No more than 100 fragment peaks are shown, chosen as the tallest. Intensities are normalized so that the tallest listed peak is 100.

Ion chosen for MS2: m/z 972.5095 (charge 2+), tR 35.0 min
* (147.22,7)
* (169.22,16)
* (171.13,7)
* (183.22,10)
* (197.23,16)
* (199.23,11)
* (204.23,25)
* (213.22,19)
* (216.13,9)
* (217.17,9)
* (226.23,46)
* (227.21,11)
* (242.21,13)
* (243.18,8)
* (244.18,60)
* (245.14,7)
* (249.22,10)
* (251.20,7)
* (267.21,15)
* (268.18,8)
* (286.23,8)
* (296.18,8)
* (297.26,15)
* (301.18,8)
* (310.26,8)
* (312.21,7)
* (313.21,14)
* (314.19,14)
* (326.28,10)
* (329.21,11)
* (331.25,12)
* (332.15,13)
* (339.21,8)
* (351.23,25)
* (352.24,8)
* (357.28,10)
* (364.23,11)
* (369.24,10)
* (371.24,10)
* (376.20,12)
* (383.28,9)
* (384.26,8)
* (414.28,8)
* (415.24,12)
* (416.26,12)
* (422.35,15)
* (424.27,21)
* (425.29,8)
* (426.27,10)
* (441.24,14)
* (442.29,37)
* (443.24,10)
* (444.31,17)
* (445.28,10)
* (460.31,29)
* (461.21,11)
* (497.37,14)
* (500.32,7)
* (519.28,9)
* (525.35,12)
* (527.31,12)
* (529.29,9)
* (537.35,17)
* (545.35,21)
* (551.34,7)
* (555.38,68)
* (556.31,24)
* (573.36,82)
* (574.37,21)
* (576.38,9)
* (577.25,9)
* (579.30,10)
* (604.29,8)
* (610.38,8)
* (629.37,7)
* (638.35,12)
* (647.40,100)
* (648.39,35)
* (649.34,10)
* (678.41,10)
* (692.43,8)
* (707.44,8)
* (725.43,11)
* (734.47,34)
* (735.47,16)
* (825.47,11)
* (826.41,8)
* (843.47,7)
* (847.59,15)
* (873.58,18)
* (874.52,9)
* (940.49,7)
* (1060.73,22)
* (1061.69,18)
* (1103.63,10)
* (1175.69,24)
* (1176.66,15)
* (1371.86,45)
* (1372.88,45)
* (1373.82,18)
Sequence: ESDKIPVN[Deamidated]GGVLSPGAAFGK
Conf.: moderate, 80%
Observed mass: 1943.004 Da
Fragment ions: y_1 (147.22), y_2 (204.23), y_3 (351.23), y_4 (422.35), y_7 (647.40), y_8 (734.47), y_9 (847.59), y_12 (1060.73), y_13 (1175.69), y_15 (1371.86), b_2 (217.17), b_3 (332.15), b_4 (460.31), b_5 (573.36), y_7-H2O (629.37), b_2-H2O (199.23), b_4-H2O (442.29), b_5-H2O (555.38), a_5 (545.35), y_3 M+1 (352.24), b_4 M+1 (461.21), b_5 M+1 (574.37), y_7 M+1 (648.39), y_8 M+1 (735.47), y_12 M+1 (1061.69), y_13 M+1 (1176.66), y_15 M+1 (1372.88)

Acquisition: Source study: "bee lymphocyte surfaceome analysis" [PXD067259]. The analysed material came from Apis mellifera. The sample: material: hemocytes; extract: cell-surface tryptic shaving peptides. Digestion protease: trypsin. The mass spectrometer used was Orbitrap Exploris 240, with HCD as the fragmentation method. Fragments were measured at unit resolution, so match them within 0.5 m/z.